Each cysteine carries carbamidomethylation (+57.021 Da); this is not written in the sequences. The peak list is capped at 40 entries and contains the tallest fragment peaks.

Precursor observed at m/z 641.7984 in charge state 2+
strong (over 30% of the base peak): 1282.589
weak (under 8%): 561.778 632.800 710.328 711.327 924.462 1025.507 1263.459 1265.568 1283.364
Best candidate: CPTK(hib)FCVER (0.40)
Observed mass: 1281.582 Da
Ions assigned:
1282.589  parent
632.800  parent-H2O^2
561.778  y8^2
710.328  y5
1025.507  y7
924.462  y6

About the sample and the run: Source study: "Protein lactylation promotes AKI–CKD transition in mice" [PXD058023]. Origin (species): Mus musculus. Recorded for this sample: material: kidney. Proteolysis: trypsin. Mass spectrometer used: timsTOF Pro. The peak lists were processed by MaxQuant, which moves fragments of known charge to their 1+ m/z.